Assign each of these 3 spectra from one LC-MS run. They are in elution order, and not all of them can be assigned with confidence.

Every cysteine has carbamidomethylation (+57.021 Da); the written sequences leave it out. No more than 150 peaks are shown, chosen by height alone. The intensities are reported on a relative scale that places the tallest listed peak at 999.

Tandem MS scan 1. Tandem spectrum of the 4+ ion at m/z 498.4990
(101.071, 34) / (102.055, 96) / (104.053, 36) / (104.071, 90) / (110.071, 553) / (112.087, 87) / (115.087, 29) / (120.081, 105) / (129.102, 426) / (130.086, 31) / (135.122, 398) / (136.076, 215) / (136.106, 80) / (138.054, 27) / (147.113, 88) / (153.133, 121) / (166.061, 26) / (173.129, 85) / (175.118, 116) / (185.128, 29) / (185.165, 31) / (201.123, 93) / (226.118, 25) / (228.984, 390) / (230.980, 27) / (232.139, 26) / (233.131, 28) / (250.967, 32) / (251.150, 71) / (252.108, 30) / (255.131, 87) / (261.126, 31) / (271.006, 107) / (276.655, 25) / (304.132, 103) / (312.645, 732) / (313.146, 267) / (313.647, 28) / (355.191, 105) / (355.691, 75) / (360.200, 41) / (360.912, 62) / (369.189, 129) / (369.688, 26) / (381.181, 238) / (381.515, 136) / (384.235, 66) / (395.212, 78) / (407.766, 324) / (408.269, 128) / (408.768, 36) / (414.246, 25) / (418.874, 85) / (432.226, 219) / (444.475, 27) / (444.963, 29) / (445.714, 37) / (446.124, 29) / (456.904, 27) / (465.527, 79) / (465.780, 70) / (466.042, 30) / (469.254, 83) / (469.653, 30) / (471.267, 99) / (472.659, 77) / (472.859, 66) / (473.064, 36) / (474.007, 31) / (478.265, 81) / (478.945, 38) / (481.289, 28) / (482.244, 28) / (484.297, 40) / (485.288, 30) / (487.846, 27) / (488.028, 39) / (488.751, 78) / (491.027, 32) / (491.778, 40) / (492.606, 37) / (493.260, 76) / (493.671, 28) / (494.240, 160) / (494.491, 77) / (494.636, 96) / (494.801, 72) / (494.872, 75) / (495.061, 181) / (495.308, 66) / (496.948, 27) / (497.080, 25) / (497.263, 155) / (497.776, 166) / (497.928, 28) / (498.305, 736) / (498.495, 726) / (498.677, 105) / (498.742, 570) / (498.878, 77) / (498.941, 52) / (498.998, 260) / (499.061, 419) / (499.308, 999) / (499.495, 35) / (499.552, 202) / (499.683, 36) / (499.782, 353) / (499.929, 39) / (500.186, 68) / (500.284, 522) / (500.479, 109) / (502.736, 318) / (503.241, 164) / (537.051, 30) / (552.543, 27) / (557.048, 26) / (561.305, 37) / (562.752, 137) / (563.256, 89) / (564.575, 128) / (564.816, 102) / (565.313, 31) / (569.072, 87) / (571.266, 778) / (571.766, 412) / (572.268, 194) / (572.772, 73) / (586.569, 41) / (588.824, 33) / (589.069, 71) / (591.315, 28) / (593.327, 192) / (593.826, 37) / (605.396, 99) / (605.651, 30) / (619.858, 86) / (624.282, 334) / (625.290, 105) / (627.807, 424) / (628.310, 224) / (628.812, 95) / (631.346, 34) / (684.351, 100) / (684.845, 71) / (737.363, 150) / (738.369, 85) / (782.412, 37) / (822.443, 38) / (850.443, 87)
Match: RTHNDIIHNENMRQGR
Match confidence: secure, 99%
Chemical formula: C79H131N33O26S | Protein: Ezrin (EZR, P15311) | Precursor neutral mass: 1989.967 Da
Annotated peaks:
| m/z | ion |
|---|---|
| 175.118 | y1 |
| 232.139 | y2 |
| 360.200 | y3 |
| 445.714 | y7²⁺ |
| 502.736 | y8²⁺ |
| 571.266 | y9²⁺ |
| 381.181 | y9³⁺ |
| 627.807 | y10²⁺ |
| 418.874 | y10³⁺ |
| 684.351 | y11²⁺ |
| 395.212 | b3 |
| 255.131 | b4²⁺ |
| 624.282 | b5 |
| 312.645 | b5²⁺ |
| 737.363 | b6 |
| 369.189 | b6²⁺ |
| 850.443 | b7 |
| 562.752 | y9-NH3²⁺ |
| 304.132 | b5-NH3²⁺ |
| 494.240 | precursor-NH3⁴⁺ |
| 498.495 | precursor⁴⁺ |
| 251.150 | internal IH |
| 252.108 | internal HN |
| 101.071 | imm Q |
| 102.055 | imm E |
| 104.053 | imm M |
| 110.071 | imm H |
| 112.087 | imm R-NH3 |
| 313.146 | b5²⁺ 13C |
| 313.647 | b5²⁺ 13C2 |
| 369.688 | b6²⁺ 13C |
| 381.515 | y9³⁺ 13C |
| 494.491 | precursor-NH3⁴⁺ 13C |
| 498.742 | precursor⁴⁺ 13C |
| 498.998 | precursor⁴⁺ 13C2 |
| 503.241 | y8²⁺ 13C |
| 563.256 | y9-NH3²⁺ 13C |
| 571.766 | y9²⁺ 13C |
| 572.268 | y9²⁺ 13C2 |
| 572.772 | y9²⁺ 13C3 |
| 625.290 | b5 13C |
| 628.310 | y10²⁺ 13C |
| 628.812 | y10²⁺ 13C2 |
| 738.369 | b6 13C |

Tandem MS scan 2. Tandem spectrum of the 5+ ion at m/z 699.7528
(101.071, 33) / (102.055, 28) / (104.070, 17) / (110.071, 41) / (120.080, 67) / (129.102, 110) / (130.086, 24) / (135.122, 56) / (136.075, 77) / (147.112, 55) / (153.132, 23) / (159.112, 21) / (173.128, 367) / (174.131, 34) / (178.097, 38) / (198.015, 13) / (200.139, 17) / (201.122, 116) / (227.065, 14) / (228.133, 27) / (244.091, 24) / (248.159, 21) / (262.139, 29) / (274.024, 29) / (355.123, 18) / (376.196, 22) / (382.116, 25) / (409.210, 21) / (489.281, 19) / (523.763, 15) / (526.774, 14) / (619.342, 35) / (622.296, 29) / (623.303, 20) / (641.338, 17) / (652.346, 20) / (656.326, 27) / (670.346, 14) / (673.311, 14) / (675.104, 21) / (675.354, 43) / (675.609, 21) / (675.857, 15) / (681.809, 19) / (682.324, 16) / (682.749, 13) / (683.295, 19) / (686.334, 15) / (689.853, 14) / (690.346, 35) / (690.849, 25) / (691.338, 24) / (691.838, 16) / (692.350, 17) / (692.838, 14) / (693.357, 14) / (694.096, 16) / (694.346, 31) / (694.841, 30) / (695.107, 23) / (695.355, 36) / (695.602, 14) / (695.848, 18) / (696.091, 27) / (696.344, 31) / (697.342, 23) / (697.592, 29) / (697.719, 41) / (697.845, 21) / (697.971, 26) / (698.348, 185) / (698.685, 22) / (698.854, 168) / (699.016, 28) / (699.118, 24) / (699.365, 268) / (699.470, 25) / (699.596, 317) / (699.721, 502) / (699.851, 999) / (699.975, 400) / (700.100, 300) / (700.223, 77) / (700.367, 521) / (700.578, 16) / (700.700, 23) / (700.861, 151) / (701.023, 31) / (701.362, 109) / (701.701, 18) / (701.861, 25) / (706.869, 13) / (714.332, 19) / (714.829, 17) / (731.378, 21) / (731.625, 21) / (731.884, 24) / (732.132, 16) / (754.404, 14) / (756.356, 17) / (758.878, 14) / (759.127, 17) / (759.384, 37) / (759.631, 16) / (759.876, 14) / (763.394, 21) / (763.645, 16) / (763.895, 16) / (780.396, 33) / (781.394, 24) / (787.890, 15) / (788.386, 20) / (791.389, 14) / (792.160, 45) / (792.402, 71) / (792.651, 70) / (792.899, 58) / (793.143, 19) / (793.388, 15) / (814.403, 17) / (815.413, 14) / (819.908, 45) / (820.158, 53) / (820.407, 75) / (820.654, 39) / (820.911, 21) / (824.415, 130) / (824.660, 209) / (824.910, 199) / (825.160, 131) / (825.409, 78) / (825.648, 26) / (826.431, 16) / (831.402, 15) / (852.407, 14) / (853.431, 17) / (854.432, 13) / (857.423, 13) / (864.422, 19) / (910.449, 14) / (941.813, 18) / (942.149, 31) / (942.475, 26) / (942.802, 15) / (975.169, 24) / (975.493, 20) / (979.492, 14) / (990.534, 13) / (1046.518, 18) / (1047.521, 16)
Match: SLEDQVEMLRTVKEEAEKPEREAKEQHQK
Match confidence: uncertain, 60%
Precursor neutral mass: 3493.728 Da
Annotated peaks:
| m/z | ion |
|---|---|
| 147.112 | y1 |
| 690.346 | y11²⁺ |
| 754.404 | y12²⁺ |
| 941.813 | y23³⁺ |
| 201.122 | b2 |
| 129.102 | y1-H2O |
| 130.086 | y1-NH3 |
| 780.396 | y6-NH3 |
| 979.492 | y8-H2O |
| 910.449 | y15-NH3²⁺ |
| 173.128 | a2 |
| 696.344 | precursor-NH3⁵⁺ |
| 101.071 | imm Q |
| 102.055 | imm E |
| 110.071 | imm H |
| 174.131 | a2 13C |
| 690.849 | y11²⁺ 13C |
| 781.394 | y6-NH3 13C |
| 942.149 | y23³⁺ 13C |
| 942.475 | y23³⁺ 13C2 |
| 942.802 | y23³⁺ 13C3 |

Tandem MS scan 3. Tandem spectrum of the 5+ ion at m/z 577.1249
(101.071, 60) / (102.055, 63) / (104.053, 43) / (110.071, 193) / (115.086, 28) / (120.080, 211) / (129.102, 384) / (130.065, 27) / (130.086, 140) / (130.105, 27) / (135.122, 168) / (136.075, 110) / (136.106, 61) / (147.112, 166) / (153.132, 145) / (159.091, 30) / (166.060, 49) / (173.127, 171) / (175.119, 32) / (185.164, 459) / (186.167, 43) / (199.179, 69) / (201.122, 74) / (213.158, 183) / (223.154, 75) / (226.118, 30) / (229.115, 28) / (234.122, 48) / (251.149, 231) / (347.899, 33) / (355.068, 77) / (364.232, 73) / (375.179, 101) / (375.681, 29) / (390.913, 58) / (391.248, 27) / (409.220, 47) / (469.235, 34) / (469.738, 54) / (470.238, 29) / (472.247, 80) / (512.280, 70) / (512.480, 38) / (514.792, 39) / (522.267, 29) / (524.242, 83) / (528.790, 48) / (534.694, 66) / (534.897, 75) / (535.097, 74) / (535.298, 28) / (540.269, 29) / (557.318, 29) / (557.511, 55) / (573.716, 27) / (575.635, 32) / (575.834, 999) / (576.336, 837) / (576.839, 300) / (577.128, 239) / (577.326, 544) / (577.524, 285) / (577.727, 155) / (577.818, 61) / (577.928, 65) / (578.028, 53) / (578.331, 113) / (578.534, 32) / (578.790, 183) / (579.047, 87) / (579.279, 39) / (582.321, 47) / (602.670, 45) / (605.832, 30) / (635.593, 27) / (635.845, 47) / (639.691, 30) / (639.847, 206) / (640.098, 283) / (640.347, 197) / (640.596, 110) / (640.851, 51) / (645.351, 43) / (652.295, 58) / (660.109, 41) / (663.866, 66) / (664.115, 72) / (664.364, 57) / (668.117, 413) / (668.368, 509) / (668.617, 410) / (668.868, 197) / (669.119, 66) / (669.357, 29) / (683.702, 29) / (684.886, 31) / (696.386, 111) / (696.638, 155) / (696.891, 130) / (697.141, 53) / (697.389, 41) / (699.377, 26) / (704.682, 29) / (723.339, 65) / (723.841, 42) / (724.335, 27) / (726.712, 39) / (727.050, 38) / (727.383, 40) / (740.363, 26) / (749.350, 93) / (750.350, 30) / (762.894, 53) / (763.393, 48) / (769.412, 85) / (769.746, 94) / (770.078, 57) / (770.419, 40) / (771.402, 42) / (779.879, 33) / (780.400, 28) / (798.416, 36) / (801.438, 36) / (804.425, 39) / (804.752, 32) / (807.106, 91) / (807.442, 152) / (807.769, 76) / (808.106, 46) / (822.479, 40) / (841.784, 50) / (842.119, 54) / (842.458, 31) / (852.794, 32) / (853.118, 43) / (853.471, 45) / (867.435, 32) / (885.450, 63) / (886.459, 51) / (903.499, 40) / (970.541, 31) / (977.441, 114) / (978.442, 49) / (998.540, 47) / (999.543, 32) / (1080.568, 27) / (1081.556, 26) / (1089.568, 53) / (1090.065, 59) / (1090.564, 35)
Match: VILHLKEDQTEYLEERRIKEIVK
Match confidence: secure, 99%
Chemical formula: C129H217N35O39 | Protein: Heat shock protein HSP 90-alpha (HSP90AA1, P07900) | Precursor neutral mass: 2880.588 Da
Annotated peaks:
| m/z | ion |
|---|---|
| 147.112 | y1 |
| 347.899 | y8³⁺ |
| 390.913 | y9³⁺ |
| 903.499 | y14²⁺ |
| 602.670 | y14³⁺ |
| 645.351 | y15³⁺ |
| 683.702 | y16³⁺ |
| 1089.568 | y17²⁺ |
| 726.712 | y17³⁺ |
| 769.412 | y18³⁺ |
| 807.106 | y19³⁺ |
| 852.794 | y20³⁺ |
| 534.694 | y21⁵⁺ |
| 213.158 | b2 |
| 841.784 | b20³⁺ |
| 129.102 | y1-H2O |
| 130.086 | y1-NH3 |
| 1080.568 | y17-H2O²⁺ |
| 185.164 | a2 |
| 573.716 | precursor-NH3⁵⁺ |
| 577.128 | precursor⁵⁺ |
| 364.232 | internal ILH |
| 101.071 | imm Q |
| 102.055 | imm E |
| 110.071 | imm H |
| 136.075 | imm Y |
| 130.105 | y1-H2O 13C |
| 186.167 | a2 13C |
| 391.248 | y9³⁺ 13C |
| 534.897 | y21⁵⁺ 13C |
| 535.097 | y21⁵⁺ 13C2 |
| 535.298 | y21⁵⁺ 13C3 |
| 577.326 | precursor⁵⁺ 13C |
| 577.524 | precursor⁵⁺ 13C2 |
| 577.727 | precursor⁵⁺ 13C3 |
| 727.050 | y17³⁺ 13C |
| 727.383 | y17³⁺ 13C2 |
| 769.746 | y18³⁺ 13C |
| 770.078 | y18³⁺ 13C2 |
| 770.419 | y18³⁺ 13C3 |
| 807.442 | y19³⁺ 13C |
| 807.769 | y19³⁺ 13C2 |
| 808.106 | y19³⁺ 13C3 |
| 842.119 | b20³⁺ 13C |
| 842.458 | b20³⁺ 13C2 |
| 1090.065 | y17²⁺ 13C |
| 1090.564 | y17²⁺ 13C2 |

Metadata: In terms of species, the sample is from Homo sapiens. Proteolysis: trypsin. The technique used to fragment the peptides was HCD.